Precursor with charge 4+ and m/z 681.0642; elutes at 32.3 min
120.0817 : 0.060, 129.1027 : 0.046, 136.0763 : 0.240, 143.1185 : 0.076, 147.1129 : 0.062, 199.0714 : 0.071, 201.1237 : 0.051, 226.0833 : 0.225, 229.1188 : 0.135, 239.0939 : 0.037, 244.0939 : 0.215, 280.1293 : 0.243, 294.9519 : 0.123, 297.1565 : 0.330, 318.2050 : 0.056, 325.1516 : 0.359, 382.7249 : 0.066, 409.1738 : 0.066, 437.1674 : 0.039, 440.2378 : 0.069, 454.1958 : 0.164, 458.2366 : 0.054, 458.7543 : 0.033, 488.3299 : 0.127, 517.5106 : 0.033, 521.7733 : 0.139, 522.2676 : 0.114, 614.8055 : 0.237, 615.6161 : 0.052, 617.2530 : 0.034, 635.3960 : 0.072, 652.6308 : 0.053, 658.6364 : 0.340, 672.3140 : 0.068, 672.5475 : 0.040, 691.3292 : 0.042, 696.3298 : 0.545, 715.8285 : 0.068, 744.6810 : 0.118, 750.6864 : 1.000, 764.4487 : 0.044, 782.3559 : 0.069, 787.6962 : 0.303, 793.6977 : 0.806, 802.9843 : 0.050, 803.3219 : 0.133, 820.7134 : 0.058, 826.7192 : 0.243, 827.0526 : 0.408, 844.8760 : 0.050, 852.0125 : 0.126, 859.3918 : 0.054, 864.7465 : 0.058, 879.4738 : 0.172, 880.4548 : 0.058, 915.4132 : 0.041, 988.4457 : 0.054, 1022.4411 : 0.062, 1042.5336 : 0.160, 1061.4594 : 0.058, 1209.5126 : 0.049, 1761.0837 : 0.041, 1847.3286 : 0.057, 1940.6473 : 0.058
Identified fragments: 147.1129 -> y1 +K, 488.3299 -> y4 +GRK, 635.3960 -> y5 +F, 318.2050 -> y5++, 764.4487 -> y6 +E, 382.7249 -> y6++, 879.4738 -> y7 +D, 440.2378 -> y7++, 1042.5336 -> y8 +Y, 521.7733 -> y8++, 614.8055 -> y10++ +GE, 672.3140 -> y11++ +D, 715.8285 -> y12++ +S, 844.8760 -> y14++ +EE, 615.6161 -> y15+++ +R, 658.6364 -> y16+++ +E, 696.3298 -> y17+++ +I, 750.6864 -> y18+++ +Y, 793.6977 -> y19+++ +E, 826.7192 -> y20+++ +V, 864.7465 -> y21+++ +N, 244.0939 -> b2 +EN, 129.1027 -> y1-H2O, 226.0833 -> b2-H2O, 325.1516 -> b3-H2O, 454.1958 -> b4-H2O, 617.2530 -> b5-H2O, 859.3918 -> b7-H2O, 201.1237 -> int. VE-CO, 229.1188 -> int. VE, 120.0817 -> Imm-F, 136.0763 -> Imm-Y, 827.0526 -> y20+++ isotope
Proposed sequence: ENVEYIEREESDGEYDEFGRKK
Match probability: 99%
Modified residues: none | Share of listed intensity explained: 70% | Bond coverage: 17 of 21 | From protein: Zinc finger Ran-binding domain-containing protein 2 (ZRANB2, O95218) | Taxon: Homo sapiens | Precursor neutral mass: 2720.228 Da

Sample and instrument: Material from Homo sapiens was analysed. Protein digestion was performed with trypsin. The spectra were recorded with HCD fragmentation.